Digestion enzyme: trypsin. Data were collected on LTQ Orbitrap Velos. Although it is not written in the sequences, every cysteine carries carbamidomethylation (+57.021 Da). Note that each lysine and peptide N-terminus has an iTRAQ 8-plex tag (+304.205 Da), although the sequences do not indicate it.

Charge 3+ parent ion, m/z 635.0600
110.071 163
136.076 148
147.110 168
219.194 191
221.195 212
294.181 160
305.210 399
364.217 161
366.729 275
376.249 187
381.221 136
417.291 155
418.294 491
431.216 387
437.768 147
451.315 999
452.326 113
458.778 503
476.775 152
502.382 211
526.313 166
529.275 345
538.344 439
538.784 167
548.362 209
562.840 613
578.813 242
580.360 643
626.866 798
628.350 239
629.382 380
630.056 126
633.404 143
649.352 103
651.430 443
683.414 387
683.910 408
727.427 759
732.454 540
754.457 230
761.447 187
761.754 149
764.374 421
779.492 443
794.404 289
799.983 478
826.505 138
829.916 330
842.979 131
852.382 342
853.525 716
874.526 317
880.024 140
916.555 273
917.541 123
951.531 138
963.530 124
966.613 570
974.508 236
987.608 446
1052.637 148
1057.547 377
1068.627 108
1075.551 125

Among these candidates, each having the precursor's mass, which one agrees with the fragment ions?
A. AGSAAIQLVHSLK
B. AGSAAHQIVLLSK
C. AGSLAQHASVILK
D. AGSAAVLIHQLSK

The answer is D, AGSAAVLIHQLSK. In terms of matched b and y ions, the counts are 4 for A, 6 for B, 2 for C and 13 for D.

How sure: almost certain, 99%
Peak identities:
  110.071 H immonium
  305.210 intact tag
  376.249 b(1)
  451.315 y(1)
  458.778 y(5)(2+)
  538.344 y(2)
  562.840 b(9)(2+)
  626.866 b(10)(2+)
  629.382 precursor-NH3(3+)
  651.430 y(3)
  683.414 b(11)(2+)
  683.910 y(10)-NH3(2+)
  727.427 y(11)-NH3(2+)
  761.447 b(6)
  779.492 y(4)
  874.526 b(7)
  916.555 y(5)
  987.608 b(8)